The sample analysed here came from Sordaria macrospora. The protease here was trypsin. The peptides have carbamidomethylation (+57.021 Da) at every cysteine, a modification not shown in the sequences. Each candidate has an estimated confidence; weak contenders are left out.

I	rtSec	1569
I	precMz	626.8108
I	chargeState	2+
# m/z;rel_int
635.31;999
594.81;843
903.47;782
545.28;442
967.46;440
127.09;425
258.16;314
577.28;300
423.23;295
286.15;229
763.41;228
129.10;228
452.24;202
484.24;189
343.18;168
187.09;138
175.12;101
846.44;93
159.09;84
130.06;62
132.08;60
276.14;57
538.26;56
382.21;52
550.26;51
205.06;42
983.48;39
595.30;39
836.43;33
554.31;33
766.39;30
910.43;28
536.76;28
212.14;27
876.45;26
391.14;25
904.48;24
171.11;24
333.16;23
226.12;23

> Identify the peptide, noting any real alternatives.
1) VWGM[Oxidation]KPDFTR (confident)

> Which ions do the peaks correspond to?
159.09 imm. W, 175.12 y1, 205.06 int(GM[Oxidation]), 258.16 a2, 276.14 int(M[Oxidation]K), 286.15 b2, 333.16 int(GM[Oxidation]K), 343.18 b3, 382.21 y6 2+, 391.14 int(WGM[Oxidation]), 423.23 y3, 452.24 y8-CH4SO 2+, 484.24 y8 2+, 538.26 y4, 545.28 y9-CH4SO 2+, 554.31 b5-CH4SO, 577.28 y9 2+, 594.81 prec-CH4SO 2+, 635.31 y5, 763.41 y6, 846.44 y7-CH4SO, 903.47 y8-CH4SO, 967.46 y8

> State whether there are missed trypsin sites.
Missed cleavages: none.